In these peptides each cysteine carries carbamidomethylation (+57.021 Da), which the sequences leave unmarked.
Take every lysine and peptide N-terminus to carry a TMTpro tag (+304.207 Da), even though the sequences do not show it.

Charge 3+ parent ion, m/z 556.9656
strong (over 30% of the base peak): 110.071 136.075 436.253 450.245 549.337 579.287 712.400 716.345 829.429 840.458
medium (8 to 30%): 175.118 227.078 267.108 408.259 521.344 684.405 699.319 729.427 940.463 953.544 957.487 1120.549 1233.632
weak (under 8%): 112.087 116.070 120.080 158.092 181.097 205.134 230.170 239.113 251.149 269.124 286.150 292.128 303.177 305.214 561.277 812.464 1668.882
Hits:
  MLYQLHEFQR, 0.99
Modified residues: only the fixed ones | Formula: C70[13C]7H118N18[15N]2O19S | Precursor error: -1.7 ppm | Cleavages seen: 9 of 9 | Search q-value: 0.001
Annotated peaks:
| m/z | ion |
|---|---|
| 175.12 | y(1) +R |
| 303.18 | y(2) +Q |
| 450.25 | y(3) +F |
| 579.29 | y(4) +E |
| 716.35 | y(5) +H |
| 829.43 | y(6) +L |
| 957.49 | y(7) +Q |
| 1120.55 | y(8) +Y |
| 1233.63 | y(9) +L |
| 436.25 | b(1) +M |
| 549.34 | b(2) +L |
| 712.40 | b(3) +Y |
| 840.46 | b(4) +Q |
| 953.54 | b(5) +L |
| 158.09 | y(1)-NH3 |
| 286.15 | y(2)-NH3 |
| 561.28 | y(4)-H2O |
| 699.32 | y(5)-NH3 |
| 940.46 | y(7)-NH3 |
| 408.26 | a(1) |
| 521.34 | a(2) |
| 684.41 | a(3) |
| 812.46 | a(4) |
| 1668.88 | parent |
| 239.11 | int. HE-CO |
| 251.15 | int. LH |
| 267.11 | int. HE |
| 292.13 | int. YQ |
| 110.07 | imm H |
| 112.09 | imm R-NH3 |
| 120.08 | imm F |
| 136.08 | imm Y |
| 305.21 | intact tag |

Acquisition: Protease: trypsin. Spectra from Orbitrap Exploris 480. Where isotope peaks gave a fragment's charge, it was converted to its singly charged m/z.